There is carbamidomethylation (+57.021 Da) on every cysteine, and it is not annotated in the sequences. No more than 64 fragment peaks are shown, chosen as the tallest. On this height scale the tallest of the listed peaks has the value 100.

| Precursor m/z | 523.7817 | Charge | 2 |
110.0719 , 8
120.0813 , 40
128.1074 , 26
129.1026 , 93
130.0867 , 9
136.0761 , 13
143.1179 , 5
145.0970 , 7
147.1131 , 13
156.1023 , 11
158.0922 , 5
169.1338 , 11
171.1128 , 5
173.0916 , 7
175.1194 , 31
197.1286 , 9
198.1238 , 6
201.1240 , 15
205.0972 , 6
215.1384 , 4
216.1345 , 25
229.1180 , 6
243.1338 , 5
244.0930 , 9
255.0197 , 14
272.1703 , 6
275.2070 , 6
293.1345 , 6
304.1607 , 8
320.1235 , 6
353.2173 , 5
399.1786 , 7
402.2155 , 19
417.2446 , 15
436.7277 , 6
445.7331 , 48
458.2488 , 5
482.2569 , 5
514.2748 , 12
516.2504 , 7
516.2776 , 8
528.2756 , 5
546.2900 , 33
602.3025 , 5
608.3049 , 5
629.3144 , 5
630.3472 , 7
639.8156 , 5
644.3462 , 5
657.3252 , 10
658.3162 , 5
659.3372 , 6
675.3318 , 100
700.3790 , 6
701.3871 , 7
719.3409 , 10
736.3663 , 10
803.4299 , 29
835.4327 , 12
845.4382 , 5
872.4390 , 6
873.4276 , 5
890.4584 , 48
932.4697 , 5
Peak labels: 175.1194 = y1 | 304.1607 = y2 | 417.2446 = y3 | 546.2900 = y4 | 675.3318 = y5 | 803.4299 = y6 | 402.2155 = y6(2+) | 890.4584 = y7 | 445.7331 = y7(2+) | 872.4390 = b7 | 436.7277 = b7(2+) | 158.0922 = y1-NH3 | 528.2756 = y4-H2O | 657.3252 = y5-H2O | 873.4276 = y7-NH3 | 129.1026 = a1 | 216.1345 = a2 | 215.1384 = EI-CO internal | 243.1338 = EI internal
ID: (carb)-LSKEEIER (prob. 80%) / LEKEELER selected as M+1 (prob. 10%)

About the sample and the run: The sample was sourced from Homo sapiens. The digesting enzyme was trypsin. The experiment used HCD for fragmentation.